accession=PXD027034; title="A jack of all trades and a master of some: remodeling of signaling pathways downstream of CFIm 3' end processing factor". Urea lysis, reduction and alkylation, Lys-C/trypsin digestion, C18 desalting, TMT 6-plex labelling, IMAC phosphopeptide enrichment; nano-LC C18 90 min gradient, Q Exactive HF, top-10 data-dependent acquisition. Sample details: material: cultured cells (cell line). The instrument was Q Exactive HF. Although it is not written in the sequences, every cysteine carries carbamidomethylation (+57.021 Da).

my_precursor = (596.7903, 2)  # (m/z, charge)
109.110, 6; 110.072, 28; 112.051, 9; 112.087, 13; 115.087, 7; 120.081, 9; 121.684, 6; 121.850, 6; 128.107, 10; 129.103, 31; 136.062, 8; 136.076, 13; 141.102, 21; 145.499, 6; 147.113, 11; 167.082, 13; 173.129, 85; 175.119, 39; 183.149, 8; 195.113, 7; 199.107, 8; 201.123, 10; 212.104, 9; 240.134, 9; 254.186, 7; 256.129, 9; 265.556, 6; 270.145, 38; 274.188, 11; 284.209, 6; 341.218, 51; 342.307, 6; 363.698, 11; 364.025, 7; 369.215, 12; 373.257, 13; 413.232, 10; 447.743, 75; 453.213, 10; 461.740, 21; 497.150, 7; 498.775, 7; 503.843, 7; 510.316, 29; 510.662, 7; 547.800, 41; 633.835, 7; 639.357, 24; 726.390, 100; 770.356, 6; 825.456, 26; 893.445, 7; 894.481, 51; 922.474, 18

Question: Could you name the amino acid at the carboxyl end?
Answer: R, arginine.

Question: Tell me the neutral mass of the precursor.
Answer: The value is 1191.566 Da, the product of (m/z − 1.00728) and 2.

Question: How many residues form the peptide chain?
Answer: A total of 10 residues.

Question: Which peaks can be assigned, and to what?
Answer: 726.39: y6, 173.13: a2, 447.74: y8-98^2, 894.48: y8-98, 547.80: parent-98^2, 175.12: y1, 270.15: b3-98, 510.32: y4, 110.07: immonium H, 825.46: y7, 639.36: y5, 373.26: y3, 112.09: immonium R-17, 369.22: b4-98, 274.19: y2, 363.70: y6^2, 413.23: y7^2, 453.21: VSEH internal, 201.12: b2

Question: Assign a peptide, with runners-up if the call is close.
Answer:
1. SIS[Phospho]VSEHVVR (confident)

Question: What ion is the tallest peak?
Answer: The peak at m/z 726.390 is y6: the last 6 residues (SEHVVR), charge 1+.

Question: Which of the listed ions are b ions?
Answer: b2.

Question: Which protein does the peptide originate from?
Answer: Tuberin (TSC2, P49815), residues 979 to 988.

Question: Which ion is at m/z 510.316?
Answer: The signal at m/z 510.316 corresponds to y4, namely the last 4 residues (HVVR), charge 1+.